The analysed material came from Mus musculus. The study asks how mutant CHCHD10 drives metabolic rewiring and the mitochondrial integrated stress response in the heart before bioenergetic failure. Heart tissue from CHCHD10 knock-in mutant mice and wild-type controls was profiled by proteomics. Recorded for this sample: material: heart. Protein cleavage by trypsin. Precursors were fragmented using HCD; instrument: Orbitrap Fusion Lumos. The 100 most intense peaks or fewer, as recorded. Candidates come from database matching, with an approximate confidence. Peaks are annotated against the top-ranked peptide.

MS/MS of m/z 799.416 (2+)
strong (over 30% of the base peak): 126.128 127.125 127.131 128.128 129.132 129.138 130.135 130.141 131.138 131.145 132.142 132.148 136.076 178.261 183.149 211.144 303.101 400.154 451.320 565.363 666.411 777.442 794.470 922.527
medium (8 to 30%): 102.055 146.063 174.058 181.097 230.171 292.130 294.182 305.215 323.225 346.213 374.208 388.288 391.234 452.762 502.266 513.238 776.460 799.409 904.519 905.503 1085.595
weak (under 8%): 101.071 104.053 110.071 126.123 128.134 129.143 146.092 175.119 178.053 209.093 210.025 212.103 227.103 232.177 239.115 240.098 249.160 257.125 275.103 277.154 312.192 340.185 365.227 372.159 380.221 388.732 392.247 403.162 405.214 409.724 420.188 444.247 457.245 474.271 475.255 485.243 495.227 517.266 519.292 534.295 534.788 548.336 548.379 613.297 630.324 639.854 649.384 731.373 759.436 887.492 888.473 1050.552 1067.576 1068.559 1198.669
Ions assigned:
mz,ion
101.071,immonium Q
102.055,immonium E
104.053,immonium M
126.123,reporter
126.128,reporter
127.125,reporter
127.131,reporter
128.128,reporter
128.134,reporter
129.132,reporter
129.138,reporter
129.143,reporter
130.135,reporter
130.141,reporter
131.138,reporter
131.145,reporter
132.142,reporter
132.148,reporter
136.076,immonium Y
146.063,a1
174.058,b1
183.149,int. PL-CO
209.093,int. EP-H2O
211.144,int. PL
227.103,int. EP
249.160,int. LY-CO
257.125,int. QQ
275.103,a2
277.154,int. LY
292.130,int. YQ
303.101,b2
305.215,whole tag
340.185,int. EPL
372.159,a3
374.208,int. PLY
400.154,b3
405.214,int. LYQ
420.188,int. YQQ
451.320,y1
452.762,y5-H2O 2+
485.243,a4
495.227,b4-H2O
502.266,int. PLYQ
513.238,b4
534.295,y6-H2O 2+
534.788,y6-NH3 2+
548.336,y2-NH3
565.363,y2
630.324,int. PLYQQ
639.854,y8-NH3 2+
649.384,y3-NH3
666.411,y3
731.373,int. PLYQQT
776.460,y4-H2O
777.442,y4-NH3
794.470,y4
799.409,prec 2+
904.519,y5-H2O
905.503,y5-NH3
922.527,y5
1067.576,y6-H2O
1068.559,y6-NH3
1085.595,y6
1198.669,y7
Putative peptide: (ac)-MEPLYQQTNK(tmtpro) 99%
Elemental formula: C64[13C]7H113N15[15N]2O22S; Calculated monoisotopic mass: 1596.8142 Da; Share of listed intensity explained: 87%; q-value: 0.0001; Protein match: Golgi SNAP receptor complex member 2 (Gosr2, O35166); Location: 1-10; Taxon: Mus musculus; Order not fixed by the main ion series: none